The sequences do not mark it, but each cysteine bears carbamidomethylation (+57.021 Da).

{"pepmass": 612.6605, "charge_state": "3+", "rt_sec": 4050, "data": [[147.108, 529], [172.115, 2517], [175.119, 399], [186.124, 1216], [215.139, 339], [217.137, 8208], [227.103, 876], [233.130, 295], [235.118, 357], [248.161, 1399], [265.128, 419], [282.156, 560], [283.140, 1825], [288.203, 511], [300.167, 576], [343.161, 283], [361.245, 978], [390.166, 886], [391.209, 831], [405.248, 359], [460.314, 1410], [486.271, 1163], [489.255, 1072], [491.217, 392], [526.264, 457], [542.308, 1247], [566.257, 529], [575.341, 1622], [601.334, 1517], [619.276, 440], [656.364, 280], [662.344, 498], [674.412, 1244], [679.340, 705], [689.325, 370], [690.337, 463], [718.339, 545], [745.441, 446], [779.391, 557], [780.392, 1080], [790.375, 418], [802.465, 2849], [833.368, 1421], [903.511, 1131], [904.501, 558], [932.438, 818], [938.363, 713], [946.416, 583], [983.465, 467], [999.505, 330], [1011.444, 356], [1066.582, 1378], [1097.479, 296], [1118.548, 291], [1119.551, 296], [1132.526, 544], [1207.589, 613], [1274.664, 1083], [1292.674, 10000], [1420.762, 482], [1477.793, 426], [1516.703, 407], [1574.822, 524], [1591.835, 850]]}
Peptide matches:
1) MINGKPEYTGAVDVLTK: confident
Chemical formula: C81H134N20O26S; Precursor error: +5.3 ppm; Matched intensity: 58%; Bonds covered: 13 of 16; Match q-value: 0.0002; Precursor neutral mass: 1834.960 Da; Residues the ladder does not order: M1-I2, P6-E7, T16-K17
Annotated peaks:
internal-GK	186.12
internal-LT	215.14
a_2	217.14
internal-PE	227.10
y_2	248.16
internal-NGK	300.17
internal-GAVD	343.16
y_3	361.25
internal-PEY	390.17
y_4	460.31
internal-PEYT	491.22
y_5	575.34
internal-PEYTGA	619.28
y_6	674.41
y_7	745.44
y_8	802.47
y_9	903.51
y_10	1066.58
y_12-H2O	1274.66
y_12	1292.67
y_13	1420.76
y_14	1477.79
y_15	1591.84

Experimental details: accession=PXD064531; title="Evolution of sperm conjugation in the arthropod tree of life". The sample: organism: Cuerna striata; material: spermatostyles (pooled from several males); extract: SDS-PAGE gel slice, in-gel tryptic digest; fraction: gel slice 4. Protease used: trypsin. Recorded on Orbitrap Fusion Lumos.